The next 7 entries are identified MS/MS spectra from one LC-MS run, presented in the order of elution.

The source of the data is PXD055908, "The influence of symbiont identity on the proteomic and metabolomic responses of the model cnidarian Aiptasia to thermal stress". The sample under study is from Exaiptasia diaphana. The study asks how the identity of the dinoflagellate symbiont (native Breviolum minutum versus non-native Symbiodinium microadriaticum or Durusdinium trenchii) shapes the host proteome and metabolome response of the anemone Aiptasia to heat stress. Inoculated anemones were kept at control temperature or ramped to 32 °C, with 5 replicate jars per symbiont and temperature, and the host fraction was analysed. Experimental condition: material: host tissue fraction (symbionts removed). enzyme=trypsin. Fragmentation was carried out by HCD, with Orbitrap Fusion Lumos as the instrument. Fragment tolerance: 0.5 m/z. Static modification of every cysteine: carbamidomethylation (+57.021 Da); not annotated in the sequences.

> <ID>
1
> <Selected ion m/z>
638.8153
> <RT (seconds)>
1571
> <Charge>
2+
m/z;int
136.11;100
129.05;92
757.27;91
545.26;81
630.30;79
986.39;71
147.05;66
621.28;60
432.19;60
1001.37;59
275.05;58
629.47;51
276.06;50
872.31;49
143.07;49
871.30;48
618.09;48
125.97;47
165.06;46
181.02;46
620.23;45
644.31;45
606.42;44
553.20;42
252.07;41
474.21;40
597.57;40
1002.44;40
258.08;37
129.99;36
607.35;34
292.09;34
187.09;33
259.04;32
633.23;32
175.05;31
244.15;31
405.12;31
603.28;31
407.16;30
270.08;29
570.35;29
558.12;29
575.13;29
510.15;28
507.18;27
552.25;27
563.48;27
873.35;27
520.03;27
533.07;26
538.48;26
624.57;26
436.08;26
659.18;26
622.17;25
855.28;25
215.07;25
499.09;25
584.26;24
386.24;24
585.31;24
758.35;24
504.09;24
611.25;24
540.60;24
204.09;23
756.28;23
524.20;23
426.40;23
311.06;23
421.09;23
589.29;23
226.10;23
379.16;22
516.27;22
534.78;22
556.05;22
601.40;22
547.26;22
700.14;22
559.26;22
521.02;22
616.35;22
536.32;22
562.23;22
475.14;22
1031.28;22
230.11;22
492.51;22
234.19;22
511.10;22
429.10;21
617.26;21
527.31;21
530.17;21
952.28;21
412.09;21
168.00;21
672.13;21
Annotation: {"147.05": "y(1)", "275.05": "y(2)", "474.21": "y(4)", "545.26": "y(5)", "644.31": "y(6)", "757.27": "y(7)", "379.16": "y(7)^2", "872.31": "y(8)", "1001.37": "y(9)", "405.12": "b(3)", "520.03": "b(4)", "633.23": "b(5)", "129.05": "y(1)-H2O", "258.08": "b(2)-H2O or y(2)-NH3", "629.47": "prec-H2O^2", "758.35": "y(7) isotope", "873.35": "y(8) isotope"}
Top hit: M(+15.99)QEDLVAAQQK
Estimated confidence: almost certain
Modified residues: oxidation on M1
Calculated mass: 1275.6129 Da
Matched intensity: 24%
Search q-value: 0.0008
Protein's organism: Exaiptasia diaphana

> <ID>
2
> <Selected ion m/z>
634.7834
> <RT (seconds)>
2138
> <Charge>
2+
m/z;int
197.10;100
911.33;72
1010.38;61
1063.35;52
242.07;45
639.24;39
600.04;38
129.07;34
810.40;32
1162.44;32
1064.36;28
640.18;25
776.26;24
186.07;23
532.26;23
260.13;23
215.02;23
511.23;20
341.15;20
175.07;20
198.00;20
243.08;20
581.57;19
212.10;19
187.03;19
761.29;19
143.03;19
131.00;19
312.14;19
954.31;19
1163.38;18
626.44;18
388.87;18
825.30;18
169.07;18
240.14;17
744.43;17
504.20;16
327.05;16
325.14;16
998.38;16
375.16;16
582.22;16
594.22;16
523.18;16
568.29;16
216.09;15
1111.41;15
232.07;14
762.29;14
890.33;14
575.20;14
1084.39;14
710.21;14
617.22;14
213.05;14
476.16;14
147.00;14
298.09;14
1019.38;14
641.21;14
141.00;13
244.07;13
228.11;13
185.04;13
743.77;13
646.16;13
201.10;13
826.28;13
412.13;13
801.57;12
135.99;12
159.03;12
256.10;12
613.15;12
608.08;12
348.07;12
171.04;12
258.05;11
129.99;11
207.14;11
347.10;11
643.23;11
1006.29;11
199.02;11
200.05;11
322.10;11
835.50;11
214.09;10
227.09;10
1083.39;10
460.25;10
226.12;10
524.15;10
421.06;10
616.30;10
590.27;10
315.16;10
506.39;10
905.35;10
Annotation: {"175.07": "y(1)", "322.10": "y(2)", "421.06": "y(3)", "568.29": "y(4)", "639.24": "y(5)", "710.21": "y(6)", "825.30": "y(7)", "954.31": "y(8)", "1083.39": "y(9)", "186.07": "b(2)", "315.16": "b(3)", "169.07": "b(2)-NH3", "298.09": "b(3)-NH3", "613.15": "b(6)-NH3"}
Top hit: ANEEDAAFVM(+15.99)R
Estimated confidence: highly likely
Modified residues: oxidation on M10
Calculated mass: 1267.5503 Da
Matched intensity: 13%
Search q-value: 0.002
Protein's organism: Exaiptasia diaphana

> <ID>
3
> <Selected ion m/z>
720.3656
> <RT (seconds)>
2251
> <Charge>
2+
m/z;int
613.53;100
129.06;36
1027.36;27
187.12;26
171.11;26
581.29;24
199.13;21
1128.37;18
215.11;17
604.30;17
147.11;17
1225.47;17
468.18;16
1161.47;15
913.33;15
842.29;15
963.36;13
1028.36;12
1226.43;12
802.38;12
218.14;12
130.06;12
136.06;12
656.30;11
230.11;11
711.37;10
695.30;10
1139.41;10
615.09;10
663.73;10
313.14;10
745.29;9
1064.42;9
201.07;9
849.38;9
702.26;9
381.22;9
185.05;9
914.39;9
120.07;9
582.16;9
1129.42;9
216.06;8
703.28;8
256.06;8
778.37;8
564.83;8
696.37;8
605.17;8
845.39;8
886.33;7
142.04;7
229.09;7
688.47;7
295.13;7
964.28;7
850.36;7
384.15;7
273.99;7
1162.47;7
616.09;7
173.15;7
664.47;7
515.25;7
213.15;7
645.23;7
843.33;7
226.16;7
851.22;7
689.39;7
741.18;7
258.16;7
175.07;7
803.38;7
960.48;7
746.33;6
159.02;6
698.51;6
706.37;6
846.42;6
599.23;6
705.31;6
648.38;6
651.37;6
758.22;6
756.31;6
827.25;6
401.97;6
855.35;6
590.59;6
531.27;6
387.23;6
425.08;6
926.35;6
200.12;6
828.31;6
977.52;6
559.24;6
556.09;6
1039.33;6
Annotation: {"147.11": "y(1)", "218.14": "y(2)", "381.22": "y(3)", "468.18": "y(4)", "581.29": "y(5)", "695.30": "y(6)", "842.29": "y(7)", "913.33": "y(8)", "1027.36": "y(9)", "1128.37": "y(10)", "564.83": "y(10)^2", "1225.47": "y(11)", "613.53": "y(11)^2", "663.73": "y(12)^2", "215.11": "b(2)", "745.29": "b(7)", "129.06": "y(1)-H2O", "201.07": "y(2)-NH3", "187.12": "a(2)", "711.37": "prec-H2O^2", "136.06": "imm(Y)", "582.16": "y(5) isotope", "843.33": "y(7) isotope", "914.39": "y(8) isotope", "1028.36": "y(9) isotope", "1129.42": "y(10) isotope", "1226.43": "y(11) isotope"}
Top hit: ITPTNAM(+15.99)NISYAK
Estimated confidence: almost certain
Modified residues: oxidation on M7
Calculated mass: 1438.7126 Da
Matched intensity: 45%
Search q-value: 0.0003
Protein's organism: Exaiptasia diaphana

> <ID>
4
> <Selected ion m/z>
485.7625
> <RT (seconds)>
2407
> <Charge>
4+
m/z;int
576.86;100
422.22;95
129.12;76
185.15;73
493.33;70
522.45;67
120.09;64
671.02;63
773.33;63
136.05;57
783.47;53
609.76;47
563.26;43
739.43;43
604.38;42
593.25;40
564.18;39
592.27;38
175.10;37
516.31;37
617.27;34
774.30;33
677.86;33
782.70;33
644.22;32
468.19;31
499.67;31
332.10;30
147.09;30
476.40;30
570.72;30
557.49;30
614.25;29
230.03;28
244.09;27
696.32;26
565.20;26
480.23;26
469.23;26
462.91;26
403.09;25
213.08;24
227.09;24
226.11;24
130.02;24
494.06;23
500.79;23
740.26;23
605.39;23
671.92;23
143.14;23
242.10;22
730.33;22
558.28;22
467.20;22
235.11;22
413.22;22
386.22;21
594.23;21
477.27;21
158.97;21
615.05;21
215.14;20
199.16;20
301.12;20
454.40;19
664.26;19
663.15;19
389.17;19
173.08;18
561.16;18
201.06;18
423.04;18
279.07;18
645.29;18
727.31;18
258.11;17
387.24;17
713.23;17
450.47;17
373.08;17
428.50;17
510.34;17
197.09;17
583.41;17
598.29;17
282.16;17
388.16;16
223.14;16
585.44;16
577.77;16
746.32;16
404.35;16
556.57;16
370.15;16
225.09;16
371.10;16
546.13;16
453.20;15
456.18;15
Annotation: {"175.10": "y(1)", "516.31": "y(4)", "644.22": "y(5)", "773.33": "y(6)", "499.67": "y(8)^2", "614.25": "y(10)^2", "671.02": "y(11)^2", "739.43": "y(12)^2", "493.33": "y(12)^3", "782.70": "y(13)^2", "522.45": "y(13)^3", "576.86": "y(14)^3", "609.76": "y(15)^3", "213.08": "b(2)", "185.15": "a(2)", "713.23": "b(6) or b(12)^2", "136.05": "imm(Y)", "645.29": "y(5) isotope", "774.30": "y(6) isotope"}
Top hit: IVYSHLDNPKEQEIVR
Estimated confidence: almost certain
Modified residues: none
Calculated mass: 1939.0163 Da
Matched intensity: 30%
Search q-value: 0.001
Protein's organism: Exaiptasia diaphana

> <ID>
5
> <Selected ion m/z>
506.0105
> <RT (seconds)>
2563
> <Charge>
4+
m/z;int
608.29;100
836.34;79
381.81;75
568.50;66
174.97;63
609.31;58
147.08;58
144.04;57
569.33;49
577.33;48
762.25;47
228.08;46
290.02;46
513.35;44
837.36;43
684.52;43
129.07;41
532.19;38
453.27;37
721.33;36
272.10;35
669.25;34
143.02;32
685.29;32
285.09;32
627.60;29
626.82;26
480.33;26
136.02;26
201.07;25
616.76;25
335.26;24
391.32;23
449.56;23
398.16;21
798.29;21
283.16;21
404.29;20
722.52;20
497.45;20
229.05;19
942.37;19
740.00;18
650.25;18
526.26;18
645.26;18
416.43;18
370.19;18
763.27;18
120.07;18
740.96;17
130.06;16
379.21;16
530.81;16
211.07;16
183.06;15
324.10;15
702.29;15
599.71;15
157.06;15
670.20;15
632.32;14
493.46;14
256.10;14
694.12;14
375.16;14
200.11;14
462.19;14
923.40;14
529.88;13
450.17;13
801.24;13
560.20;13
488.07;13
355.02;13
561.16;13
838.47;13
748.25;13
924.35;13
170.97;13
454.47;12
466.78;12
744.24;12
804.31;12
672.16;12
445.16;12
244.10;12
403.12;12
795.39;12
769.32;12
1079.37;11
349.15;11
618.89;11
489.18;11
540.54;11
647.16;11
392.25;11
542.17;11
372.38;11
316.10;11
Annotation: {"174.97": "y(1)", "290.02": "y(2)", "532.19": "y(4)", "669.25": "y(5)", "335.26": "y(5)^2", "798.29": "y(6)", "513.35": "y(8)^2", "577.33": "y(9)^2", "626.82": "y(10)^2", "684.52": "y(11)^2", "748.25": "y(12)^2", "228.08": "b(2)", "285.09": "b(3)", "398.16": "b(4)", "526.26": "b(5)", "769.32": "b(7)", "157.06": "y(1)-H2O", "211.07": "b(2)-NH3", "370.19": "a(4)", "670.20": "y(5) isotope"}
Top hit: VQGLQQDVQNLEHKNDR
Estimated confidence: almost certain
Modified residues: none
Calculated mass: 2020.0086 Da
Matched intensity: 24%
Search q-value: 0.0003
Protein's organism: Exaiptasia diaphana

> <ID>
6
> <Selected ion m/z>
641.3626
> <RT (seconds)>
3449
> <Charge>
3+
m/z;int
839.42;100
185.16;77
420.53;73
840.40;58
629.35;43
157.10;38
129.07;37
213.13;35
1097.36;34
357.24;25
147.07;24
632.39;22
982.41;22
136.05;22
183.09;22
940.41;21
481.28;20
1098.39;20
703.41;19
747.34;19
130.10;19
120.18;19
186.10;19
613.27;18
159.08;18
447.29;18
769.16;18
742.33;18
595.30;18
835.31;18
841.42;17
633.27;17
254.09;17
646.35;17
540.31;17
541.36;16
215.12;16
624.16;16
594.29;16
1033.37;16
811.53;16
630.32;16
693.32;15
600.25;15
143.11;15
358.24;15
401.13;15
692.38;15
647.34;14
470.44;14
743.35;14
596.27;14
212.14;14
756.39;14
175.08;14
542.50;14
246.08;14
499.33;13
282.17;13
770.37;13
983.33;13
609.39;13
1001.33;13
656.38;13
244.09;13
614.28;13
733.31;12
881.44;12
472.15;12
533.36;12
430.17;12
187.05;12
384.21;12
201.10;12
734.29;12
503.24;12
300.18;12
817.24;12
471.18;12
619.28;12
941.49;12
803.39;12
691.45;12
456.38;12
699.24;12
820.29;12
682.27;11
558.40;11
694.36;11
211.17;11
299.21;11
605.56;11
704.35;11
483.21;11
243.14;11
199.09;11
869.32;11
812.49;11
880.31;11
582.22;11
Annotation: {"147.07": "y(1)", "246.08": "y(2)", "430.17": "y(4)", "558.40": "y(5)", "629.35": "y(6)", "742.33": "y(7)", "839.42": "y(8)", "420.53": "y(8)^2", "213.13": "b(2)", "613.27": "b(6)", "456.38": "b(9)^2", "982.41": "b(10)", "129.07": "y(1)-H2O", "540.31": "y(5)-H2O", "595.30": "b(6)-H2O", "693.32": "b(7)-NH3", "185.16": "a(2)", "630.32": "y(6) isotope", "840.40": "y(8) isotope", "983.33": "b(10) isotope"}
Top hit: VITGQNPNSATPIAQAIVK
Estimated confidence: almost certain
Modified residues: none
Calculated mass: 1921.0633 Da
Matched intensity: 35%
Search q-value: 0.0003
Protein's organism: Exaiptasia diaphana

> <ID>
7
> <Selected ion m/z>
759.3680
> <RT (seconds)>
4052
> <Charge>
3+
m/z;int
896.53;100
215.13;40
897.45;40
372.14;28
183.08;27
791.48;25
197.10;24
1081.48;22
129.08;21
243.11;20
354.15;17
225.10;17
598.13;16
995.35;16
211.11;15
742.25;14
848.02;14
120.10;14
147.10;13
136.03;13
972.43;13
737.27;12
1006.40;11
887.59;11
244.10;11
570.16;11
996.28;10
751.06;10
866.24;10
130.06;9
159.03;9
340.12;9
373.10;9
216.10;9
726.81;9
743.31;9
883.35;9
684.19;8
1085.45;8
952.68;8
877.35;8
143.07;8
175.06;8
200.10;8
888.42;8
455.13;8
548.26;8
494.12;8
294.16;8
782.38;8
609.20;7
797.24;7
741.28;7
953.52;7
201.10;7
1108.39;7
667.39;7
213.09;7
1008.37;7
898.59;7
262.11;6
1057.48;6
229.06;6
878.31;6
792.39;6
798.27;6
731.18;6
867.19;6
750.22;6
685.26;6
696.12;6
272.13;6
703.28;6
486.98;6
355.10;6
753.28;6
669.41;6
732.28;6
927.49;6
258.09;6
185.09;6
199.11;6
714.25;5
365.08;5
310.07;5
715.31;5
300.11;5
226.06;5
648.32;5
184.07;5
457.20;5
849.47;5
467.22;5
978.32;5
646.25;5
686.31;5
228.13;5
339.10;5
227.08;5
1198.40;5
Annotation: {"147.10": "y(1)", "294.16": "y(2)", "183.08": "y(3)^2", "609.20": "y(5)", "737.27": "y(6)", "995.35": "y(8)", "669.41": "y(11)^2", "726.81": "y(12)^2", "791.48": "y(13)^2", "848.02": "y(14)^2", "896.53": "y(15)^2", "598.13": "y(15)^3", "243.11": "b(2)", "372.14": "b(3)", "129.08": "y(1)-H2O", "887.59": "y(15)-H2O^2", "225.10": "b(2)-H2O", "354.15": "b(3)-H2O", "467.22": "b(4)-H2O", "215.13": "a(2)", "667.39": "a(6)", "883.35": "b(15)-NH3^2 or b(15)-H2O^2", "120.10": "imm(F)", "355.10": "b(3)-H2O isotope", "373.10": "b(3) isotope", "996.28": "y(8) isotope"}
Top hit: EIEIPIEDDNIEEKDEAFK
Estimated confidence: almost certain
Modified residues: none
Calculated mass: 2275.0744 Da
Matched intensity: 44%
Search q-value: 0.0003
Protein's organism: Exaiptasia diaphana